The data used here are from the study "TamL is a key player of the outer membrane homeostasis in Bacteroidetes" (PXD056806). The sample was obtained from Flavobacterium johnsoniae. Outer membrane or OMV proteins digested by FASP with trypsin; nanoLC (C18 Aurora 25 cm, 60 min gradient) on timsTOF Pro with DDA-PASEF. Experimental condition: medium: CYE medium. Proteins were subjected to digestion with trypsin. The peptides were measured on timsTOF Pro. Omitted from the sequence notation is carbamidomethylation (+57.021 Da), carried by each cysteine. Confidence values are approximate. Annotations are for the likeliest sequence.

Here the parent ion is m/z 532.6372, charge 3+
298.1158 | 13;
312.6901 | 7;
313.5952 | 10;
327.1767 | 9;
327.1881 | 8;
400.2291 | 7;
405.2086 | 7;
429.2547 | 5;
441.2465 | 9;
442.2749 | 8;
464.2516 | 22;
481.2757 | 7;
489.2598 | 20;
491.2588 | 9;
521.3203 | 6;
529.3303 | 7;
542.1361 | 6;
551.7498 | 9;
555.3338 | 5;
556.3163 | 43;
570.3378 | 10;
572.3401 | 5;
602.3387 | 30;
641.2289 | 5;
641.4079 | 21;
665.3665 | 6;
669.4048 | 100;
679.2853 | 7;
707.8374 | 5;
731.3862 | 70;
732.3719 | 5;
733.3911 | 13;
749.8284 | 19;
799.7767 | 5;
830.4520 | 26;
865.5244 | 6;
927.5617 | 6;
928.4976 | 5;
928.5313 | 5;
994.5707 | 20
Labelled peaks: {"y3": 489.2598, "y4": 602.3387, "y5": 731.3862, "y6": 830.4520, "y7^2": 464.2516, "b4": 442.2749, "b5": 556.3163, "b6": 669.4048, "b8": 865.5244, "b9": 994.5707, "a6": 641.4079}
Likeliest peptide: VSRVNLPVEIWQR
Reliability: 99%
Modified residues: none; Elemental formula: C72H118N22O19; Calculated monoisotopic mass: 1594.8944 Da; Error: -2.9 ppm; Intensity explained: 63%; Bonds covered: 7 of 12; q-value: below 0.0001